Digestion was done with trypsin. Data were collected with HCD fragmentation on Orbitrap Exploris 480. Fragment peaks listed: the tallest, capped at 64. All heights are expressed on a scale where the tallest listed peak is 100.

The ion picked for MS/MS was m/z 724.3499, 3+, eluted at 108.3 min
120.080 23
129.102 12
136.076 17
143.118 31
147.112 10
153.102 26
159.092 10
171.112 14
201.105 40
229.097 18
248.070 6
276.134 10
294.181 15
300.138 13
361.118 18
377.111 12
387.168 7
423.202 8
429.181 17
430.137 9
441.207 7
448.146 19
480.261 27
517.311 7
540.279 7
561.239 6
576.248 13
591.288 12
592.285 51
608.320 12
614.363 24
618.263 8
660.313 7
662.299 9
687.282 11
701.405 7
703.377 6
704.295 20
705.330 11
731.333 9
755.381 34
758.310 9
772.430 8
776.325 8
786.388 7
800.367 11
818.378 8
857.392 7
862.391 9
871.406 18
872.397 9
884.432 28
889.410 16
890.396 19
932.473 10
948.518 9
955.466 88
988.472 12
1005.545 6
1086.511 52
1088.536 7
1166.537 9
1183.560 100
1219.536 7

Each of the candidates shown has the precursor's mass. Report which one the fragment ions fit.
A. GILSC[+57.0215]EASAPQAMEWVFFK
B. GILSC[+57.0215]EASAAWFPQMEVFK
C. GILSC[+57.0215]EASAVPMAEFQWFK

GILSC[+57.0215]EASAVPMAEFQWFK, listed as C. Matched ions (b and y): 7 for A, 7 for B and 15 for C.

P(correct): 99%
Ions assigned:
y9: 1183.560
y7: 955.466
y8: 1086.511
y9++: 592.285
y5: 755.381
a2: 143.118
y6: 884.432
y3: 480.261
b2-H2O: 153.102
F immonium: 120.080
int SC[+57.0215]EA: 448.146
b9-H2O: 871.406
int C[+57.0215]EA: 361.118
int PMAE: 429.181
b9: 889.410
y2: 294.181
b2: 171.112
int PMAEF: 576.248
int PMA: 300.138
y1-H2O: 129.102
y4: 608.320
y4-NH3: 591.288
int SC[+57.0215]E: 377.111
b10: 988.472
b8-H2O: 800.367
y1: 147.112
int FQ: 276.134
W immonium: 159.092
b7: 731.333
y9-NH3: 1166.537
b8: 818.378
int SC[+57.0215]: 248.070